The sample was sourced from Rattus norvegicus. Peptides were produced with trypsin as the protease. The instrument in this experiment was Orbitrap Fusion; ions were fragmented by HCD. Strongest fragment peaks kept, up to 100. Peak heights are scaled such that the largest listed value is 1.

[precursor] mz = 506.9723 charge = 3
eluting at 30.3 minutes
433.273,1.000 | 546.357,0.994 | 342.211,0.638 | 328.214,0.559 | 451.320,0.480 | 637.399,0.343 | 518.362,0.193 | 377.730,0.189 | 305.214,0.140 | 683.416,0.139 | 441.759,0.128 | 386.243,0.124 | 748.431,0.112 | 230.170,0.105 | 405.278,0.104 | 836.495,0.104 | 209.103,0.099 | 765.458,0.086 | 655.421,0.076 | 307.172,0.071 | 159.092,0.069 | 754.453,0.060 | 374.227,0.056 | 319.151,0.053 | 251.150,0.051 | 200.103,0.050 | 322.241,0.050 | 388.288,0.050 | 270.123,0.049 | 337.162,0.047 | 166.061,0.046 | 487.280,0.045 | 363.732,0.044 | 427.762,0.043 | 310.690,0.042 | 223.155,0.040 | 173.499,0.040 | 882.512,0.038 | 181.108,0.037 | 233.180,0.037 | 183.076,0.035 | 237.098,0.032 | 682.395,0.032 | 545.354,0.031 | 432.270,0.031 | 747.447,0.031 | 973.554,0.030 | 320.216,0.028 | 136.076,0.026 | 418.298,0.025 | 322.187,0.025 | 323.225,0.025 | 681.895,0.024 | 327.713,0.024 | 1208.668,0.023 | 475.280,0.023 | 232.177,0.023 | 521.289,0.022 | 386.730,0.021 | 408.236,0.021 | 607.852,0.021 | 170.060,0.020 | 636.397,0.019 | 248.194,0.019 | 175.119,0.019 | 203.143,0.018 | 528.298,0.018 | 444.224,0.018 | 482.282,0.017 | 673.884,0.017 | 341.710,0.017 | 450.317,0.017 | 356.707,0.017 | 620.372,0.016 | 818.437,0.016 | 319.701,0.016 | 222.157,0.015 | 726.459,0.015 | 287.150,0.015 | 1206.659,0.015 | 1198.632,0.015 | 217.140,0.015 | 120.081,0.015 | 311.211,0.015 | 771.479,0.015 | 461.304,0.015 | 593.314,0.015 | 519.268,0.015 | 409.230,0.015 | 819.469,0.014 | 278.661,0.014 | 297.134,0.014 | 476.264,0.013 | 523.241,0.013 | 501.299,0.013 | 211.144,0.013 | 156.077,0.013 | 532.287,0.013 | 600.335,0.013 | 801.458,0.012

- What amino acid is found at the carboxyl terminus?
  Lysine, K.

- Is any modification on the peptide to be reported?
  Yes, report a TMTpro tag on the N-terminus and a TMTpro tag on K7.

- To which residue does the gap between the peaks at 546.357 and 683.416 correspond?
  The gap comes to 137.059. The residue that fits is histidine (H), residue mass 137.059.

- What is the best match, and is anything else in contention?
  * (tmtpro)-QIHAQWK(tmtpro) | very high, 99%

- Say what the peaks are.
  433.273: b1+; 546.357: b2+; 342.211: b3++; 451.320: y1+; 637.399: y2+; 518.362: a2+; 377.730: b4++; 305.214: tag ion; 683.416: b3+; 441.759: b5++; 748.431: y3-NH3+; 405.278: a1+; 836.495: y4+; 209.103: int(HA); 765.458: y3+; 655.421: a3+; 159.092: imm. W; 754.453: b4+; 251.150: int(IH); 200.103: int(AQ); 337.162: int(HAQ); 487.280: y5++; 310.690: y2-NH3++; 223.155: int(IH-CO); 882.512: b5+; 181.108: int(HA-CO); 747.447: y3-H2O+; 973.554: y5+; 322.187: int(IHA); 620.372: y2-NH3+; 726.459: a4+; 819.469: y4-NH3+; 523.241: int(HAQW); 501.299: parent-NH3+++

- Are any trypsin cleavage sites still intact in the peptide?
  Zero.